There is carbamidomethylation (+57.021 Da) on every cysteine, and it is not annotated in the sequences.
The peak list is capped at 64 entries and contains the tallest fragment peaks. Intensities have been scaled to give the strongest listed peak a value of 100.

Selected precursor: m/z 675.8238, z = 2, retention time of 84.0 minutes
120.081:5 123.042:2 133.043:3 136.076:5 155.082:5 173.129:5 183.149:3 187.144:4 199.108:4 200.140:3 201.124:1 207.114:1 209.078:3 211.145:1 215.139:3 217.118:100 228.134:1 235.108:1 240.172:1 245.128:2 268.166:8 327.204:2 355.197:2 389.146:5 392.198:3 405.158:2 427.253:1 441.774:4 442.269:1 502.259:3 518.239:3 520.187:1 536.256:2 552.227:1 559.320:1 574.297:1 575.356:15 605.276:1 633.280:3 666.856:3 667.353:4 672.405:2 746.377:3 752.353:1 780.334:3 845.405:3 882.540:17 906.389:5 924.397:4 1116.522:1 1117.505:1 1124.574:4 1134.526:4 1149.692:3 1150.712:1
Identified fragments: 217.12 [y2 +PT]; 427.25 [y4 +PI]; 389.15 [b3 +LDC]; 633.28 [b5 +PF]; 780.33 [b6 +F]; 924.40 [b8 +GS]; 1134.53 [b10 +PI]; 199.11 [y2-H2O]; 906.39 [b8-H2O]; 1116.52 [b10-H2O]; 201.12 [a2]; 605.28 [a5]; 183.15 [internal PI-CO]; 211.15 [internal PI]; 245.13 [internal PF]; 355.20 [internal GSPI]; 392.20 [internal PFF]; 405.16 [internal CPF]; 520.19 [internal DCPF]; 552.23 [internal CPFF]; 120.08 [Imm-F]; 133.04 [Imm-C(cam)]
ID: LDCPFFGSPIPT
Confidence: 75%
Other possibilities: none in contention

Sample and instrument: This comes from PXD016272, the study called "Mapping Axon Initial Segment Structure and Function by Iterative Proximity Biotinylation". The sample was sourced from Rattus norvegicus. Sample conditions: strain: Sprague-Dawley; material: primary hippocampal neurons; extract: streptavidin pull-down of biotinylated proteins. The digesting enzyme was trypsin. These are HCD spectra.